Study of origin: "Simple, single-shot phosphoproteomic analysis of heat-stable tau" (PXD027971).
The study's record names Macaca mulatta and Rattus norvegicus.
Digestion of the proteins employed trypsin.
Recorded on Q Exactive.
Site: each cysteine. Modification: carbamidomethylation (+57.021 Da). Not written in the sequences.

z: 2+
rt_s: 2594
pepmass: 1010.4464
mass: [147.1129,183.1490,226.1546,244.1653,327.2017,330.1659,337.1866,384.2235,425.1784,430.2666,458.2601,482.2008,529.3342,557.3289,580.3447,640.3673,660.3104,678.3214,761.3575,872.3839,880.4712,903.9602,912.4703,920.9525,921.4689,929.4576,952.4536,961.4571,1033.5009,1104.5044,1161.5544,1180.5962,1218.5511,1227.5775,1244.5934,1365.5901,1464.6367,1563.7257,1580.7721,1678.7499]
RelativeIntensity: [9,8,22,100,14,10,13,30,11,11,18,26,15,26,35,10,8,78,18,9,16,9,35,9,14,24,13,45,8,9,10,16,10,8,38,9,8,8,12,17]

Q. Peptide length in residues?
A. Its length is 17 residues.

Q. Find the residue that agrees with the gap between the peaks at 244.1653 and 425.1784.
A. Here the gap is 181.0131, a match for threonine (T) with phosphorylation with its residue mass of 181.0140.

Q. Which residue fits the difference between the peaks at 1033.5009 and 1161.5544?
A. gap=128.0535; residue=glutamine (Q); residue mass=128.0586

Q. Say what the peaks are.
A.
147.1129	y1
226.1546	y2-H2O
244.1653	y2
327.2017	y3-H3PO4
330.1659	internal TEV
384.2235	y4-H3PO4
425.1784	y3
430.2666	a4
458.2601	b4
482.2008	y4
529.3342	a5
557.3289	b5
580.3447	y6-H3PO4
640.3673	b6-CH4SO
660.3104	y6-H2O
678.3214	y6
761.3575	y7-H3PO4
961.4571	parent-H3PO4^2
1033.5009	b9
1104.5044	y10-H3PO4
1161.5544	b10
1218.5511	y11-H3PO4
1244.5934	b11-H3PO4
1365.5901	y12-H3PO4
1563.7257	y14-H3PO4
1678.7499	b15-H3PO4

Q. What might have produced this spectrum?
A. KTEVVM[Oxidation]NSQQT[Phospho]PVGT[Phospho]PK
Certainty: 0.99

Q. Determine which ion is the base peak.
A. m/z 244.1653: y2, the last 2 residues (PK), charge 1+.

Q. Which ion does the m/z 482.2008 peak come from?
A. m/z 482.2008 = y4; the last 4 residues (GTPK), charge 1+.

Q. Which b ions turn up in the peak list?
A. b4, b5, b9 and b10.

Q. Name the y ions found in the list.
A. y1, y2, y3, y4 and y6.